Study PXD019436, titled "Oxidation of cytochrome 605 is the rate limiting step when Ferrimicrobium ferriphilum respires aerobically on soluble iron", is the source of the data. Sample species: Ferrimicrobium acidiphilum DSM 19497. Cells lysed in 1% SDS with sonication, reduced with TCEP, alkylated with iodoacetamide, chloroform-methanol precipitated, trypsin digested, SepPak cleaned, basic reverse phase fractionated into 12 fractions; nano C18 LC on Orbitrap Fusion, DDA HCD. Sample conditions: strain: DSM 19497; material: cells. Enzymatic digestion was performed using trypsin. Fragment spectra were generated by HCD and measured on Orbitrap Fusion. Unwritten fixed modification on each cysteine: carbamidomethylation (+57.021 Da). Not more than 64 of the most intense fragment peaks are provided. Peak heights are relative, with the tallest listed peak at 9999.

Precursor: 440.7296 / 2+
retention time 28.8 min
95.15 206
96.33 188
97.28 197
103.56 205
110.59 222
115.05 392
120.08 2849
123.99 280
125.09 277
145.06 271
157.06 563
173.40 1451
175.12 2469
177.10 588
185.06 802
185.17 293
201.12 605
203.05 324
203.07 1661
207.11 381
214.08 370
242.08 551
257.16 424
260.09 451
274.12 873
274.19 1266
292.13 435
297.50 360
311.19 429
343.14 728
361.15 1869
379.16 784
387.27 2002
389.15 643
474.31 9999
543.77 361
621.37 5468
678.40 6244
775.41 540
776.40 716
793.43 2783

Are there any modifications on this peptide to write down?
Yes, modified as follows: deamidation on N2.

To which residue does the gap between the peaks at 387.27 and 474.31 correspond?
That is a gap of 87.04, so it matches serine (S) (residue mass 87.03).

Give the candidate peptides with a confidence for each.
SN(deam)GFSLVR - 99%

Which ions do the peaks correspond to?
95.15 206 ?
96.33 188 ?
97.28 197 ?
103.56 205 ?
110.59 222 ?
115.05 392 ?
120.08 2849 F immonium
123.99 280 ?
125.09 277 ?
145.06 271 ?
157.06 563 ?
173.40 1451 ?
175.12 2469 y(1)
177.10 588 ?
185.06 802 b(2)-H2O
185.17 293 ?
201.12 605 int. SL
203.05 324 ?
203.07 1661 b(2)
207.11 381 ?
214.08 370 ?
242.08 551 b(3)-H2O
257.16 424 y(2)-NH3
260.09 451 b(3)
274.12 873 int. GFS-H2O
274.19 1266 y(2)
292.13 435 int. GFS
297.50 360 ?
311.19 429 y(5)^2
343.14 728 ?
361.15 1869 ?
379.16 784 ?
387.27 2002 y(3)
389.15 643 b(4)-H2O
474.31 9999 y(4)
543.77 361 ?
621.37 5468 y(5)
678.40 6244 y(6)
775.41 540 y(7)-H2O
776.40 716 ?
793.43 2783 y(7)

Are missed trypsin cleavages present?
The peptide contains none.